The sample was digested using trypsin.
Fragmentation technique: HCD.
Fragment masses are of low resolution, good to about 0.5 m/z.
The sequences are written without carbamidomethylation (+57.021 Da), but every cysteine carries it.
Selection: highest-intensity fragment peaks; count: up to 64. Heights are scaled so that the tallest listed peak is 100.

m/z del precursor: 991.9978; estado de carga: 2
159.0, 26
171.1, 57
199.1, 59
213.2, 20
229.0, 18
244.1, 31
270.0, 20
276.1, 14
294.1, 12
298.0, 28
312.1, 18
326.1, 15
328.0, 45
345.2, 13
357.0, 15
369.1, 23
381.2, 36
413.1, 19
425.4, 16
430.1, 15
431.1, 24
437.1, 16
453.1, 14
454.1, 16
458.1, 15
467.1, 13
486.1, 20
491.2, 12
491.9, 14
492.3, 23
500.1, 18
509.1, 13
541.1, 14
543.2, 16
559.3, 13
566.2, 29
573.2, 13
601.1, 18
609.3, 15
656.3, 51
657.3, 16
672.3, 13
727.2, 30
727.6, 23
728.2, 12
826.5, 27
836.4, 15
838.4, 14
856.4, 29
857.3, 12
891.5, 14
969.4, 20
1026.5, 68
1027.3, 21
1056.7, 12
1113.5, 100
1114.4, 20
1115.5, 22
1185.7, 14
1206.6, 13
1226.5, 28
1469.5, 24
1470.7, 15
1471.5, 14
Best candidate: VVEWDIQSGLEAFQSFK (confidence 0.55) or VVEWDQISGLEAFQSFK (confidence 0.30)
Measured neutral mass: 1981.981 Da
Fragment annotation under the best match: 159.0 is imm W; 171.1 is a2; 199.1 is b2; 276.1 is y2-H2O; 294.1 is y2; 328.0 is b3; 381.2 is y3; 491.2 is y4-H2O; 492.3 is y4-NH3; 509.1 is y4; 656.3 is y5; 657.3 is y5 isotope; 727.2 is y6; 838.4 is y7-H2O; 856.4 is y7; 857.3 is y7 isotope; 969.4 is y8; 1026.5 is y9; 1027.3 is y9 isotope; 1113.5 is y10; 1114.4 is y10 isotope; 1469.5 is y13; 1470.7 is y13 isotope